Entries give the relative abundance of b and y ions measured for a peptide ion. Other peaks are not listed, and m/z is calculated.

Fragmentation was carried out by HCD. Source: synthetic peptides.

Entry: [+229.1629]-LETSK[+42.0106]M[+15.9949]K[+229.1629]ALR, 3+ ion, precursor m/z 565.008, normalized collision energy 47
175.12 100 y1
288.20 9 y2
343.25 36 b1
358.75 11 y4^2+
359.24 14 y3
472.30 32 b2
573.34 15 b3
660.38 13 b4
703.41 2 b8^2+
716.50 1 y4
830.48 8 b5

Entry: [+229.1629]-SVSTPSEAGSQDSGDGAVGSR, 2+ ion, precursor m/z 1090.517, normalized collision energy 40
175.12 11 y1
262.15 2 y2
317.20 41 b1
319.17 6 y3
416.27 27 b2
418.24 5 y4
489.28 3 y5
503.30 39 b3
546.30 100 y6
604.35 28 b4
661.33 3 y7
718.35 4 y8
788.44 5 b6
805.38 52 y9
917.48 12 b7
920.41 4 y10
988.51 6 b8
1045.54 4 b9
1048.47 2 y11
1132.57 3 b10
1135.50 4 y12
1192.52 9 y13
1260.63 1 b11
1263.56 13 y14
1375.65 6 b12
1392.60 2 y15
1479.63 4 y16
1576.68 23 y17
1634.73 5 b15
1677.73 3 y18
1764.76 5 y19
1863.83 1 y20

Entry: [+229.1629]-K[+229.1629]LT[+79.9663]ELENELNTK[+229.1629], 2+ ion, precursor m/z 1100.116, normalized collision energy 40
376.28 85 y1
477.32 50 y2
587.43 100 b1
591.37 55 y3
700.51 26 b2
704.45 40 y4
833.49 12 y5
947.54 21 y6
1076.58 12 y7
1189.66 19 y8
1318.71 16 y9

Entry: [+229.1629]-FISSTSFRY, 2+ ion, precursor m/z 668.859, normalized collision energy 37
182.08 23 y1
377.24 100 b1
490.32 50 b2
577.35 45 b3
578.32 48 b8^2+
664.39 44 b4
760.36 20 y6
765.43 49 b5
847.39 70 y7
852.47 84 b6
960.48 89 y8
999.53 35 b7

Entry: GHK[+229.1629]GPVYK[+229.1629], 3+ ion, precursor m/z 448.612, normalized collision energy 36
195.09 100 b2
276.68 36 b3^2+
305.19 26 b4^2+
353.71 5 b5^2+
368.23 5 y4^2+
376.28 59 y1
403.25 10 b6^2+
484.78 3 b7^2+
539.34 99 y2
552.35 10 b3
575.37 84 y6^2+
609.37 8 b4
638.41 34 y3
735.46 27 y4
792.48 43 y5